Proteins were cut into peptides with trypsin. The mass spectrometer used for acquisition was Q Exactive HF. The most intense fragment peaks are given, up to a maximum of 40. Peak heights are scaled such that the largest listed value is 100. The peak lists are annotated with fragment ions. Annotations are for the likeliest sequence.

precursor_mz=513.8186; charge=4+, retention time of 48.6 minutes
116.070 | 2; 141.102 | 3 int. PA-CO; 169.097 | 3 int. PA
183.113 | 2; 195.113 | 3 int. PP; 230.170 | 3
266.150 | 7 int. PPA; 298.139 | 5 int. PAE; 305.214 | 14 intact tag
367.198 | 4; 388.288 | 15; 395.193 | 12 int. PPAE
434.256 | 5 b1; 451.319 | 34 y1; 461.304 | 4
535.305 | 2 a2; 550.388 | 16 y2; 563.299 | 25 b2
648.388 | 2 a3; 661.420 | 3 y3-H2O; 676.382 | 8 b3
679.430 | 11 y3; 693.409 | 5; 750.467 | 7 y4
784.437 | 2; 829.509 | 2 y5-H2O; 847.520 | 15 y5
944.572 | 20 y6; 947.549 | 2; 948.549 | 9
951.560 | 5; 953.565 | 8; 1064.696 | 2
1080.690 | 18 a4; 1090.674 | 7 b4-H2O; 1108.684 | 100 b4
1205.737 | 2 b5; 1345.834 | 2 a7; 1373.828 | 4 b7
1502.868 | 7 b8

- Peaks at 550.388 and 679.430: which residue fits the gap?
  A gap of 129.042 fits glutamate (E), residue mass 129.043.

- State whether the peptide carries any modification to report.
  Yep: a TMTpro tag on the N-terminus, a TMTpro tag on K4 and a TMTpro tag on K10.

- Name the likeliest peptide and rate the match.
    (tmtpro)-EEIK(tmtpro)PPAEVK(tmtpro) - 0.99

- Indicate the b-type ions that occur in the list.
  b1, b2, b3, b4, b5, b7 and b8.

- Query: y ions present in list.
  y1, y2, y3, y4, y5 and y6.

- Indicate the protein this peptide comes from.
  Neurofilament heavy polypeptide (Nefh, P16884), residues 792 to 801.